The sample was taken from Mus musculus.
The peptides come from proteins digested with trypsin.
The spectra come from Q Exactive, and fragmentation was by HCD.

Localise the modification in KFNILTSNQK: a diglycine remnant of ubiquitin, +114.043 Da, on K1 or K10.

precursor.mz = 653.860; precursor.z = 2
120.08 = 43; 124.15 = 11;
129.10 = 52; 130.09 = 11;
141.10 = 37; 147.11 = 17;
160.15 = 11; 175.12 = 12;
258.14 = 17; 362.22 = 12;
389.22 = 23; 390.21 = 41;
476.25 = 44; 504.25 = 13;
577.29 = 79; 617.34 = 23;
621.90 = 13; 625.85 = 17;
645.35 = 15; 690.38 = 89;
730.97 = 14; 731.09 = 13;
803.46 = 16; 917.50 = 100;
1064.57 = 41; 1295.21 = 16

Site assignment: K1 (K[GG]FNILTSNQK). The signal assigned to y4 at 476.25, y5 at 577.29 and y6 at 690.38 is compatible with K1 and not with K10.

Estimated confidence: very high
Assigned peaks:
| m/z | ion |
|---|---|
| 147.11 | y1 +K |
| 389.22 | y3 +NQ |
| 476.25 | y4 +S |
| 577.29 | y5 +T |
| 690.38 | y6 +L |
| 803.46 | y7 +I |
| 917.50 | y8 +N |
| 1064.57 | y9 +F |
| 390.21 | b2 +K[GG]F |
| 504.25 | b3 +N |
| 617.34 | b4 +I |
| 129.10 | y1-H2O |
| 130.09 | y1-NH3 |
| 258.14 | y2-NH3 |
| 362.22 | a2 |
| 645.35 | p-NH3^2 |
| 120.08 | immonium F |